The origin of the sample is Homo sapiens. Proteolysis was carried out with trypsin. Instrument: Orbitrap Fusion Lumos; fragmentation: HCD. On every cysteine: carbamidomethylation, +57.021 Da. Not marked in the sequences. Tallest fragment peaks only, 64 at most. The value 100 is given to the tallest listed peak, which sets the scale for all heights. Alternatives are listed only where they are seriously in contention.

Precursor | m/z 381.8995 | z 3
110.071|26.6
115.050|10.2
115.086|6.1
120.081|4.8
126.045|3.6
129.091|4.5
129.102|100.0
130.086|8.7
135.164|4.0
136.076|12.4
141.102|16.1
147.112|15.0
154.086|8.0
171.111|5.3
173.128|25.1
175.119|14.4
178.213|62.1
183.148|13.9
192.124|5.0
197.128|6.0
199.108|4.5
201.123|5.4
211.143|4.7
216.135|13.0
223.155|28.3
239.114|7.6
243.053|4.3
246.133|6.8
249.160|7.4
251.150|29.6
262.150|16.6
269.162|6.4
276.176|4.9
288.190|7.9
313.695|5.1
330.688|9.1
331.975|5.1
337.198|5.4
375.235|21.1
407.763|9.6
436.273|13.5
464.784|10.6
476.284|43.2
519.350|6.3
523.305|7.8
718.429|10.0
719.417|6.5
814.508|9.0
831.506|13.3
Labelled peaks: 175.12 (y_1 +R), 262.15 (y_2 +S), 375.24 (y_3 +L), 476.28 (y_4 +T), 718.43 (y_5 +K[GG]), 831.51 (y_6 +L), 464.78 (y_7²⁺ +P), 216.14 (b_2 +SK), 199.11 (b_2-NH3)
What it could be:
* SKPLK[GG]TLSR: high
Chemical formula: C49H90N16O15
Monoisotopic mass: 1142.6772 Da
Precursor error: -0.4 ppm
Matched intensity: 22%
Measured neutral mass: 1142.677 Da
Stretches of unproven order: S1-K2